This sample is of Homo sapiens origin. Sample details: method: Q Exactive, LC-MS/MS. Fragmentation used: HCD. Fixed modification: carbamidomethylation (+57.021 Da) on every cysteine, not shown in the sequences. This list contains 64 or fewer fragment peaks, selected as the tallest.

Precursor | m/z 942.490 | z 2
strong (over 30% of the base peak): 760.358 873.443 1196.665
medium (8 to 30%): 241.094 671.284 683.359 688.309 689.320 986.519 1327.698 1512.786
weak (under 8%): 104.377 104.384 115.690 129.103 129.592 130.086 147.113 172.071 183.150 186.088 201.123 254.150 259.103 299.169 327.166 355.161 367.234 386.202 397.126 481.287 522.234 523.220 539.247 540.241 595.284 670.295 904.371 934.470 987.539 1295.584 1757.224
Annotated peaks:
147.113: y(1)
689.320: y(6)
760.358: y(7)
873.443: y(8)
986.519: y(9)
1196.665: y(11)
1327.698: y(12)
1512.786: y(14)
172.071: b(2)
259.103: b(3)
688.309: b(7)
129.103: y(1)-18
130.086: y(1)-17
386.202: y(3)-17
241.094: b(3)-18
355.161: b(4)-17
540.241: b(6)-17
670.295: b(7)-18
671.284: b(7)-17
186.088: GQ internal
201.123: SL internal
299.169: LGQ internal
Best hit: GNSLGQMPIIIAGNDQQK [0.99]
Modified residues: none; Calculated monoisotopic mass: 1882.9571 Da; Share of listed intensity explained: 80%; Bonds covered: 10 of 17; Observed mass: 1882.965 Da; Order taken from the database: G1-N2, G5-Q6, P8-I9, G13-Q17